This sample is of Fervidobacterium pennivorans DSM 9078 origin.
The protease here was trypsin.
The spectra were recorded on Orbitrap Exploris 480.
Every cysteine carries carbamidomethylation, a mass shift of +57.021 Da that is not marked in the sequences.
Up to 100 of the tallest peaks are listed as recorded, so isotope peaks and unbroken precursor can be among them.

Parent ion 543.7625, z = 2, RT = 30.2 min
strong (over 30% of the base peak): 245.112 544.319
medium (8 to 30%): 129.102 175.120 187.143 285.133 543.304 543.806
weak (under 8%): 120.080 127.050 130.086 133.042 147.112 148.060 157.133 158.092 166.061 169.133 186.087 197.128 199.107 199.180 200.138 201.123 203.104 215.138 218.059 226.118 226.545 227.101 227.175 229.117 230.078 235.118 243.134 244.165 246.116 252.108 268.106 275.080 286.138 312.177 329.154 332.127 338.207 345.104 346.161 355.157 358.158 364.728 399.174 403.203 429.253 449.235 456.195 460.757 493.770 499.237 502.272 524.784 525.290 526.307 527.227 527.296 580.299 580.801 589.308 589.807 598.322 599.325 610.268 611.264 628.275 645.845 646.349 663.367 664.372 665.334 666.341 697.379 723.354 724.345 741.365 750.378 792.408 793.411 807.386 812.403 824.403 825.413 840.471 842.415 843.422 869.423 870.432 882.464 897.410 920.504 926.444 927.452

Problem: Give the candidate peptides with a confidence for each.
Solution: FHNGATLTPE, very strong, 99%

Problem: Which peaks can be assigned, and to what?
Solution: y1 (148.060); y2 (245.112); y3 (346.161); b2 (285.133); b3 (399.174); b4 (456.195); b5 (527.227); b6 (628.275); b7 (741.365); b8 (842.415); y2-H2O (227.101); b6-H2O (610.268); b6-NH3 (611.264); b7-H2O (723.354); b7-NH3 (724.345); b8-H2O (824.403); a5 (499.237); immonium F (120.080); y2 iso1 (246.116); b2 iso1 (286.138); b8-H2O iso1 (825.413); b8 iso1 (843.422)

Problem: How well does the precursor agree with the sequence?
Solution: Compared with the calculated m/z (543.7644), the error amounts to -3.4 ppm.

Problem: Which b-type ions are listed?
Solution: b2, b3, b4, b5, b6, b7 and b8.

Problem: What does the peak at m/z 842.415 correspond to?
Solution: Identity of m/z 842.415: b8 - the first 8 residues (FHNGATLT), charge 1+.